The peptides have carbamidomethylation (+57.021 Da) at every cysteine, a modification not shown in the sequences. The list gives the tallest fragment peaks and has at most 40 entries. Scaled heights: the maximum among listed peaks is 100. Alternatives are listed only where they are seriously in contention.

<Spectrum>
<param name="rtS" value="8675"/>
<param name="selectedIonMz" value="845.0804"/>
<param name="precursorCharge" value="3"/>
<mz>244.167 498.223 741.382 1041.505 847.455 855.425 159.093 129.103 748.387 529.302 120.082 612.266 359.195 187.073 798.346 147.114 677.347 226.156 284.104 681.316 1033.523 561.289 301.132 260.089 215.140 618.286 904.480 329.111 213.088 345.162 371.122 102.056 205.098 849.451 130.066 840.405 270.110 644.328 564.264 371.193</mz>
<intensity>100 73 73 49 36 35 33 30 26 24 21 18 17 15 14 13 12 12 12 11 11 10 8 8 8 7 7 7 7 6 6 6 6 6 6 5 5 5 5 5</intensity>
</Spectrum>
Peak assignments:
y_1 +K 147.114
y_2 +P 244.167
y_3 +D 359.195
y_5 +GI 529.302
y_6 +D 644.328
y_7 +P 741.382
y_7++ 371.193
y_8 +N 855.425
y_9 +W 1041.505
b_2 +FG 205.098
b_5 +AKC 564.264
b_6 +I 677.347
b_7 +A 748.387
b_8 +V 847.455
b_9 +G 904.480
b_10 +E 1033.523
y_1-H2O 129.103
y_2-H2O 226.156
b_14-H2O++ 681.316
internal GE 187.073
internal PD 213.088
internal SDG 260.089
internal PDG 270.110
internal WN 301.132
internal CIA 345.162
internal PDGID 498.223
E immonium 102.056
F immonium 120.082
W immonium 159.093
Peptide: FGAKCIAVGESDGSIWNPDGIDPK
Certainty: confident
Molecular formula: C111H169N29O37S | Monoisotopic mass: 2532.1955 Da | Intensity explained: 87% | Precursor neutral mass: 2532.219 Da | Order taken from the database: F1-G2, A3-C5, S11-I15, G20-I21

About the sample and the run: The sample was prepared from Homo sapiens. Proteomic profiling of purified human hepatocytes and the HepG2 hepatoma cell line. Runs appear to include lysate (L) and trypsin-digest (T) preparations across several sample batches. Sample conditions: method: Q Exactive, LC-MS/MS. Digest: trypsin. Fragmentation: HCD.